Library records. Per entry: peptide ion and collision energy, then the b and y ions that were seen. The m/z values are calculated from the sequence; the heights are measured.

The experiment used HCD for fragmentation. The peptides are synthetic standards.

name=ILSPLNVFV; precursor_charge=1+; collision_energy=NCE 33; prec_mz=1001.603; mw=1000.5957
Ion m/z  I  Annotation
227.1754  855  b2
265.1547  721  y2
314.2074  804  b3
411.2602  999  b4
524.3442  304  b5
591.3501  187  y5
638.3872  351  b6
688.4028  563  y6
737.4556  478  b7
884.5240  423  b8

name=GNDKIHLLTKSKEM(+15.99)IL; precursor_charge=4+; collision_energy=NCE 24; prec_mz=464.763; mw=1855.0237
Ion m/z  I  Annotation
132.1019  460  y1
172.0717  57  b2
245.1860  39  y2
287.0986  18  b3
333.1719  113  b6^2
374.2206  15  b10^3
389.7140  109  b7^2
397.9054  13  y10^3
403.2313  8  b11^3
432.7466  30  y7^2
443.5917  29  y11^3
445.9296  8  b12^3
446.2560  145  b8^2
481.2864  18  y12^3
483.2704  35  y8^2
488.9438  19  b13^3
496.7798  22  b9^2
523.9847  44  y13^3
528.2776  28  b5
537.9556  386  b14^3
539.8124  59  y9^2
560.8273  27  b10^2
562.3270  198  y14^3
575.6503  999  b15^3
596.3545  83  y10^2
600.3414  13  y15^3
649.3589  8  y5
664.8840  13  y11^2
665.3365  64  b6
721.4260  17  y12^2
736.3909  22  y6
778.4206  11  b7
806.4298  32  b14^2

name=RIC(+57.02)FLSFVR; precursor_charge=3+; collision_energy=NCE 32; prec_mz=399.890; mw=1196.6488
Ion m/z  I  Annotation
175.1190  470  y1
215.6152  68  b3^2
270.1924  134  b2
274.1874  151  y2
421.2558  190  y3
430.2231  611  b3
508.2878  999  y4
577.2915  502  b4
621.3719  117  y5
690.3755  70  b5

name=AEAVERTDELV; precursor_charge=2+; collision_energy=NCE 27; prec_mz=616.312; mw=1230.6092
Ion m/z  I  Annotation
118.0863  145  y1
201.0870  406  b2
231.1703  153  y2
272.1241  223  b3
371.1925  44  b4
431.2193  6  y7^2
436.7090  23  b8^2
500.2351  6  b5
501.2303  125  b9^2
557.7724  25  b10^2
576.2875  6  y5
656.3362  44  b6
732.3887  70  y6
757.3839  26  b7
861.4312  290  y7
872.4108  131  b8
960.4996  250  y8
1001.4534  999  b9
1031.5367  551  y9
1114.5375  325  b10
1160.5793  12  y10

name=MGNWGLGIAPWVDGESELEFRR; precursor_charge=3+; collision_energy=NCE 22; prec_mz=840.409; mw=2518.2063
Ion m/z  I  Annotation
175.1190  25  y1
303.1122  176  b3
489.1915  125  b4
546.2130  56  b5
561.7805  40  y9^2
619.2940  17  y10^2
659.2970  116  b6
716.3185  38  b7
810.3943  300  y13^2
829.4025  94  b8
845.9128  594  y14^2
900.4396  26  b9
902.4548  208  y15^2
930.9656  999  y16^2
987.5076  271  y17^2
1016.0184  709  y18^2
1109.0580  119  y19^2
1122.5538  28  y9